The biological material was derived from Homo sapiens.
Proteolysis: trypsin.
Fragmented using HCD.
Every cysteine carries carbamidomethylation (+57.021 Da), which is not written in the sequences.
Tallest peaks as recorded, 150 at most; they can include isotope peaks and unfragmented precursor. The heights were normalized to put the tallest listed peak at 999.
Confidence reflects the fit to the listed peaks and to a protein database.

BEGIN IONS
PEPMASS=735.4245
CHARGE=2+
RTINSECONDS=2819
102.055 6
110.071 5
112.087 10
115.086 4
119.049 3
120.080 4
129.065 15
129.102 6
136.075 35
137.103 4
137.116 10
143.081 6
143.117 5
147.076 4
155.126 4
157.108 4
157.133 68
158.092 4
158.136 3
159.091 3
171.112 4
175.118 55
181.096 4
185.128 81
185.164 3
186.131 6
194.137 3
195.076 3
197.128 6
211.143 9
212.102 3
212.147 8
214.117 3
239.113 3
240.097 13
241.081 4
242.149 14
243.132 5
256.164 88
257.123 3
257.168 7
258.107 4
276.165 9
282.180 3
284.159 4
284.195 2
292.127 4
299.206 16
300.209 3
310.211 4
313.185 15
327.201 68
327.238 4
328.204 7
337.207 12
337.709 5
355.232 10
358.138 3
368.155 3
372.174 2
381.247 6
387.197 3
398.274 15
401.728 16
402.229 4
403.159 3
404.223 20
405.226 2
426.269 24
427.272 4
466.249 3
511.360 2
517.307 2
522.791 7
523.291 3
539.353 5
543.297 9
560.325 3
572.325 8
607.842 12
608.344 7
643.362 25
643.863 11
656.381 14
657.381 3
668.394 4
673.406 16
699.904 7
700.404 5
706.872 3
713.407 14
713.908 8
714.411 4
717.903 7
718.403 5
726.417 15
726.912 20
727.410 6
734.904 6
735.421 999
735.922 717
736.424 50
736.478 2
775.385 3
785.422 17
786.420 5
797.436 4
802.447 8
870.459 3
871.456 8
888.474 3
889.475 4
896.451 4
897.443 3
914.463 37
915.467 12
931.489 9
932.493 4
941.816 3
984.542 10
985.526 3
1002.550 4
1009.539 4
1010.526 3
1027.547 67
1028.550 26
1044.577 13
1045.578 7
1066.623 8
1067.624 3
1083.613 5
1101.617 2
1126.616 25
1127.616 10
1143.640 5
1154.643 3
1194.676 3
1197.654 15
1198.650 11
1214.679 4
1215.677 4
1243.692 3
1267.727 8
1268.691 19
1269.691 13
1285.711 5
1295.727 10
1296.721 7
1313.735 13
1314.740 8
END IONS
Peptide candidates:
#1 ALAAVLEELRQTR | 0.99
PTMs: none
Mass error: -1.2 ppm
Matched intensity: 89%
Protein match: Pentraxin-related protein PTX3 (PTX3, P26022)
Residues: 148-160
Protein's organism: Homo sapiens
Measured neutral mass: 1468.834 Da
Assigned peaks:
mz,ion
175.118,y1+
276.165,y2+
404.223,y3+
560.325,y4+
673.406,y5+
802.447,y6+
401.728,y6++
931.489,y7+
466.249,y7++
1044.577,y8+
522.791,y8++
1143.640,y9+
572.325,y9++
1214.679,y10+
607.842,y10++
1285.711,y11+
643.362,y11++
699.904,y12++
185.128,b2+
256.164,b3+
327.201,b4+
426.269,b5+
539.353,b6+
668.394,b7+
797.436,b8+
1066.623,b10+
1194.676,b11+
1295.727,b12+
157.108,y1-H2O+
158.092,y1-NH3+
387.197,y3-NH3+
543.297,y4-NH3+
656.381,y5-NH3+
785.422,y6-NH3+
914.463,y7-NH3+
1027.547,y8-NH3+
1126.616,y9-NH3+
1197.654,y10-NH3+
1268.691,y11-NH3+
157.133,a2+
299.206,a4+
398.274,a5+
511.360,a6+
1267.727,a12+
726.417,precursor-H2O++
726.912,precursor-NH3++
735.421,precursor++
115.086,internal AA-CO
143.081,internal AA
143.117,internal AV-CO
171.112,internal AV
242.149,internal AAV
243.132,internal LE
284.195,internal AVL
355.232,internal LAAV
372.174,internal LEE
102.055,imm E
112.087,imm R-NH3
158.136,a2+ M+1
186.131,b2+ M+1
257.168,b3+ M+1
300.209,a4+ M+1
328.204,b4+ M+1
402.229,y6++ M+1
405.226,y3+ M+1
427.272,b5+ M+1
523.291,y8++ M+1
608.344,y10++ M+1
643.863,y11++ M+1
657.381,y5-NH3+ M+1
700.404,y12++ M+1
727.410,precursor-NH3++ M+1
735.922,precursor++ M+1
736.424,precursor++ M+2
786.420,y6-NH3+ M+1
915.467,y7-NH3+ M+1
932.493,y7+ M+1
1028.550,y8-NH3+ M+1
1045.578,y8+ M+1
1067.624,b10+ M+1
1127.616,y9-NH3+ M+1
1198.650,y10-NH3+ M+1
1215.677,y10+ M+1
1269.691,y11-NH3+ M+1
1296.721,b12+ M+1